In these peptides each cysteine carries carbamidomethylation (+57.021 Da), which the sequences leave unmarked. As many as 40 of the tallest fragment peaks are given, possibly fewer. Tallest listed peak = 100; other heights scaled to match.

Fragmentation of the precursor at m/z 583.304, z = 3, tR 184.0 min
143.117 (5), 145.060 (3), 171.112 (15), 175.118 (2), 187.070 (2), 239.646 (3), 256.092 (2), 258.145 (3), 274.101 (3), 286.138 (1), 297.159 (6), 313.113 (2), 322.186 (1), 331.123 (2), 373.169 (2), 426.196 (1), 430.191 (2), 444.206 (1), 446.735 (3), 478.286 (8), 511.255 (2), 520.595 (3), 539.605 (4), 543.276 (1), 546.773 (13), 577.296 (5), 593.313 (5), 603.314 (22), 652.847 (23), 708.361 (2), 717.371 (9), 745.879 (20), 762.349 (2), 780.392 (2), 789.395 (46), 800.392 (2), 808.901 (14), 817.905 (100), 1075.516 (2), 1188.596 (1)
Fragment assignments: 143.117 a2; 145.060 int(GS); 171.112 b2; 175.118 y1; 187.070 int(GE); 239.646 y3^2+; 256.092 int(SGE-18); 258.145 b3; 274.101 int(SGE); 286.138 int(GEV); 297.159 y4^2+; 322.186 y2; 331.123 int(GSGE); 373.169 int(SGEV); 426.196 b5-18; 444.206 b5; 446.735 y7^2+; 478.286 y3; 511.255 y8^2+; 543.276 b6; 546.773 y9^2+; 577.296 parent-18^3+; 593.313 y4; 603.314 y10^2+; 652.847 y11^2+; 708.361 y12-18^2+; 717.371 y12^2+; 745.879 y13^2+; 762.349 y6-17; 780.392 y14-18^2+; 789.395 y14^2+; 808.901 y15-18^2+; 817.905 y15^2+; 1075.516 y9-17; 1188.596 y10-17
Possible sequences:
* IGSGEVIAELADDRFR	0.99
PTMs: none | Theoretical neutral mass: 1746.8901 Da | Backbone bonds with an ion: 13 of 15 | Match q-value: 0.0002 | Order not fixed by the main ion series: L10-D12

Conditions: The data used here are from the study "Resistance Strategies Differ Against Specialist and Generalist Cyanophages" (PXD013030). Conditions of this sample: organism: Synechococcus; treatment: cyanophage infection. Proteins were proteolysed with trypsin. How were the spectra acquired? On Q Exactive, using HCD.